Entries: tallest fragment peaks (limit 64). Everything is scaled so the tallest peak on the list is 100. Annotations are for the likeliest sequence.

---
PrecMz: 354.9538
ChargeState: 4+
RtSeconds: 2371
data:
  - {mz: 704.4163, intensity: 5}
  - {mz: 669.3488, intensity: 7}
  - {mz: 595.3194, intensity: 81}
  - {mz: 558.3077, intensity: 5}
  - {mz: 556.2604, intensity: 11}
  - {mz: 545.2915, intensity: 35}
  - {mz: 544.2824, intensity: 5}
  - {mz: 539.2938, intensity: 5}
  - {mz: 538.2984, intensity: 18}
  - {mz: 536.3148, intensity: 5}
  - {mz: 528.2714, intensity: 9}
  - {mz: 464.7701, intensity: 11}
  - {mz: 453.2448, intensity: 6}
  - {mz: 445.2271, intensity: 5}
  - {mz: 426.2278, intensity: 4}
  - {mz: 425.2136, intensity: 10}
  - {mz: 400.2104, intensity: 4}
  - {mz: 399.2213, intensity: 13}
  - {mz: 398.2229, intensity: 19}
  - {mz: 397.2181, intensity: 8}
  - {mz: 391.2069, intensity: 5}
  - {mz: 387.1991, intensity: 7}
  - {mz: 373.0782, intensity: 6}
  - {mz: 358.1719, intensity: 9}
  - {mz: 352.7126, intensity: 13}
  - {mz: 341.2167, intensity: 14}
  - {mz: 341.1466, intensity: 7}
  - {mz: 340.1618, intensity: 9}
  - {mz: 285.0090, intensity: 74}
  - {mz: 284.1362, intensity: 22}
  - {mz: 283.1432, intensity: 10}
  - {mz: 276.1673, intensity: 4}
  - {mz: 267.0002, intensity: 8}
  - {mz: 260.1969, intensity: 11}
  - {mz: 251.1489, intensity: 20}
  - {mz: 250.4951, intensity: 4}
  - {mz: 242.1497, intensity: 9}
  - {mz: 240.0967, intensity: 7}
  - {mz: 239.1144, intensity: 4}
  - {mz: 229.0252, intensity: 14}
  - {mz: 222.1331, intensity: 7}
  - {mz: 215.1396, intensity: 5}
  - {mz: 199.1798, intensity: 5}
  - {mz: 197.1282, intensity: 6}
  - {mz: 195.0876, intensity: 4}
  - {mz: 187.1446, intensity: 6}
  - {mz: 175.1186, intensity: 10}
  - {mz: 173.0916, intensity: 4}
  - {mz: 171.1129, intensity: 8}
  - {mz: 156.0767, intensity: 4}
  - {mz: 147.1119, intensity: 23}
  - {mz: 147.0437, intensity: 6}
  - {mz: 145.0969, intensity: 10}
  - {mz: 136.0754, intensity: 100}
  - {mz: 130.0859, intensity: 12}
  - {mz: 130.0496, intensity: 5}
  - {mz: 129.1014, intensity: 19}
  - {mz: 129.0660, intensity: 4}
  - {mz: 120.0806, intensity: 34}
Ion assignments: 129.1014 is y1-H2O; 130.0859 is y1-NH3; 147.1119 is y1; 187.1446 is y3^2; 239.1144 is b2-H2O; 240.0967 is b2-NH3; 260.1969 is y2; 340.1618 is b3-H2O; 341.1466 is b3-NH3; 352.7126 is y6^2; 358.1719 is b3; 445.2271 is b8-H2O^2; 453.2448 is b4-H2O; 464.7701 is y8-H2O^2; 704.4163 is y6
Sequence: QQTIELGHHILK (high, 90%)
Mods: none
Precursor mass error: -1.7 ppm
Matched intensity: 19%
Backbone bonds with an ion: 5 of 11
From protein: Protein TANC2 (TANC2, Q9HCD6)
Position in protein: 807-818
Precursor neutral mass: 1415.786 Da
Order not fixed by the main ion series: Q1-T3, I4-L6, G7-H9

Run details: Taxon: Homo sapiens. Recorded for this sample: material: frontal cortex; clinical group: Alzheimer's disease. Proteins were digested with trypsin. The peptide ions were fragmented by HCD; the mass spectrometer was Orbitrap Eclipse.